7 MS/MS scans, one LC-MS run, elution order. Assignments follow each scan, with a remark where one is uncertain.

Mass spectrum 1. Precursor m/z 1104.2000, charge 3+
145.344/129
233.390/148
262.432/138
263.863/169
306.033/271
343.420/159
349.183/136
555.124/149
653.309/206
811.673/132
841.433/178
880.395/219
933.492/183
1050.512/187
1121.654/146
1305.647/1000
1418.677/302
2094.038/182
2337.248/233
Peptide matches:
  LEDRTSGELFAQAPVDQFPGTAVESVTDSSR via the M+1 peak, 55%
  something unlisted, 45%
Fragment matches: 349.183 = y3, 653.309 = y13^2, 880.395 = y8, 1050.512 = y10, 1305.647 = y13, 1418.677 = b13

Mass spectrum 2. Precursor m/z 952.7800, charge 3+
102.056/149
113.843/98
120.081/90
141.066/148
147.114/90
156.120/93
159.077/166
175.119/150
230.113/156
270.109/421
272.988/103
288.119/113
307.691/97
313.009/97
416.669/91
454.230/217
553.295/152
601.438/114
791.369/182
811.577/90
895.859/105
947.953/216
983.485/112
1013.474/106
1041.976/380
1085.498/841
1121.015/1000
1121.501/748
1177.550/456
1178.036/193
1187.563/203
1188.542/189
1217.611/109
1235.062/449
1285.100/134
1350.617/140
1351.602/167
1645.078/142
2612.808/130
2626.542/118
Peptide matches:
  GTEVDIASGMAIEGMC(cam)YAQNIPTRDR via the M+1 peak, 90%
Fragment matches: 102.056 = imm. E, 141.066 = b2-18, 159.077 = b2, 175.119 = y1, 270.109 = b3-18, 288.119 = b3, 791.369 = y13^2, 947.953 = y16^2, 1013.474 = y17^2, 1041.976 = y18^2, 1085.498 = y19^2, 1121.015 = y20^2, 1177.550 = y21^2, 1235.062 = y22^2

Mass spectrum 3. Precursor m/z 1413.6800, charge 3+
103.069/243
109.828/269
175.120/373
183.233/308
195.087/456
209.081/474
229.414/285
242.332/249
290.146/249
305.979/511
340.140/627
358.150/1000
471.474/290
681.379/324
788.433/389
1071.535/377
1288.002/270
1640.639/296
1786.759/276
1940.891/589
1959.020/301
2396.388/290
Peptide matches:
  HGYPLIIYDVFPDAC(cam)KEFQDAGEQVVSSPADVAEKADR via the M+2 peak, 55%
  something unlisted, 45%
Fragment matches: 175.120 = y1, 195.087 = b2, 290.146 = y2, 340.140 = b3-18, 358.150 = b3, 681.379 = b6, 788.433 = y7, 1071.535 = y10

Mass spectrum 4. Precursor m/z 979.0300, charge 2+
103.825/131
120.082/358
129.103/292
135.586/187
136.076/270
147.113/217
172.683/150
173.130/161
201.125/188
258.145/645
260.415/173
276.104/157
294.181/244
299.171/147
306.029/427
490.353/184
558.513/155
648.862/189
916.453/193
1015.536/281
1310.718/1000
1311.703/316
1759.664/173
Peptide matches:
  SLGLQM(ox)PVVVQSMYIFK via the M+1 peak, 90%
Fragment matches: 120.082 = imm. F, 129.103 = y1-18, 136.076 = imm. Y, 147.113 = y1, 173.130 = a2, 201.125 = b2, 258.145 = b3, 276.104 = int(QM(ox)), 294.181 = y2, 299.171 = int(GLQ), 916.453 = y7, 1015.536 = y8, 1310.718 = y11

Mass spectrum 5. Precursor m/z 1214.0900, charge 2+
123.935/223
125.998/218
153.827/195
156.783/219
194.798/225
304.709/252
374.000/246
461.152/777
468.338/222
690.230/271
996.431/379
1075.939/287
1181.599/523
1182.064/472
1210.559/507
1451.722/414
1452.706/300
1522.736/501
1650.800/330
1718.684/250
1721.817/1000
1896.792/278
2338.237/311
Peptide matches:
  EMAM(ox)LIAQALQTINYGRDDEK via the M+1 peak, 80%
  EM(ox)AMLIAQALQTINYGRDDEK via the M+1 peak, 5%
The fragments leave the site open.
Fragment matches (top candidate): 461.152 = b4-18, 996.431 = y8, 1210.559 = y10, 1522.736 = y13, 1650.800 = y14, 1721.817 = y15

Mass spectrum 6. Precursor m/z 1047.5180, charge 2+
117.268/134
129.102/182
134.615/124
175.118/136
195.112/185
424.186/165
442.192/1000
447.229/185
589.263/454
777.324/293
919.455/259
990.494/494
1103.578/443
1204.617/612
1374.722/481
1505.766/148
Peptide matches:
  (ac)-LGNDFMGITLASSQAVSNAR, 85%
  something unlisted, 15%
Fragment matches: 175.118 = y1, 195.112 = b2-18, 424.186 = b4-18, 442.192 = b4, 447.229 = y4, 589.263 = b5, 777.324 = b7, 919.455 = y9, 990.494 = y10, 1103.578 = y11, 1204.617 = y12, 1374.722 = y14, 1505.766 = y15

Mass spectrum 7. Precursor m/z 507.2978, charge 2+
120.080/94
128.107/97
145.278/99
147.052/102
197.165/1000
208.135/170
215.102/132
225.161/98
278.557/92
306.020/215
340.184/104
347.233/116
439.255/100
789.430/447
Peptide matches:
  (+26)-VVDVLDSIK, 80%
  something unlisted, 20%
Fragment matches: 197.165 = a2, 215.102 = int(VD), 225.161 = b2, 340.184 = b3, 347.233 = y3, 439.255 = b4, 789.430 = y7

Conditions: The sample under study is from Homo sapiens. The study asks whether proteolytic degradation of podocyte cytoskeletal proteins in kidneys donated after brain death relates to post-transplant graft dysfunction. Pooled donor kidney biopsies from suboptimal and good outcome groups were separated by SDS-PAGE, and gel lanes were cut into slices for protein topography and migration analysis (PROTOMAP). Each pool was run in two aliquot lanes. Conditions of this sample: run type: fraction series; material: kidney cortex biopsy, pooled; fraction: gel slice 17. Digested with trypsin. Acquired on Q Exactive HF.